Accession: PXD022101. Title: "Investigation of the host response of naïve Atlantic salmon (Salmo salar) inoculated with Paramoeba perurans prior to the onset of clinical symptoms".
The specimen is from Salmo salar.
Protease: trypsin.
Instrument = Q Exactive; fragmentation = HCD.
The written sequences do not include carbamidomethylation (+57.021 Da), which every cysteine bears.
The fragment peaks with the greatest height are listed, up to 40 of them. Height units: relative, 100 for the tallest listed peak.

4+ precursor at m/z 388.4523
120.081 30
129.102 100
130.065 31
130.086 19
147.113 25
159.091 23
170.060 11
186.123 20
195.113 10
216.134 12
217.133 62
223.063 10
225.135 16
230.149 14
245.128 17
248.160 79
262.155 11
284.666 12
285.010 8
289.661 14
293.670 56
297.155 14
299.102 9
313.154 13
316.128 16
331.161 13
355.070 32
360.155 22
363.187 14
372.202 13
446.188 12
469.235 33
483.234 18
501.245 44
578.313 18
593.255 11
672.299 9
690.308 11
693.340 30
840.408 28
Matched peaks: 147.113 y1, 248.160 y2, 363.187 y3, 578.313 y5, 289.661 y5(2+), 693.340 y6, 840.408 y7, 469.235 y8(2+), 186.123 b2, 372.202 b3, 501.245 b4, 129.102 y1-18, 130.086 y1-17, 230.149 y2-18, 483.234 b4-18, 216.134 int. SK, 217.133 int. PF-28, 245.128 int. PF, 316.128 int. WE, 331.161 int. DSK, 360.155 int. PFD, 446.188 int. DSKD, 690.308 int. PFDSKD, 120.081 F immonium, 159.091 W immonium
Match: GKWEIPFDSKDTK
Confidence in the match: 0.99
Mods: none | Elemental formula: C71H107N17O22 | Theoretical neutral mass: 1549.7777 Da | Explained intensity: 73% | Backbone bonds with an ion: 10 of 12 | Organism: Salmo salar | Neutral mass: 1549.780 Da | Order taken from the database: G1-K2, S9-K10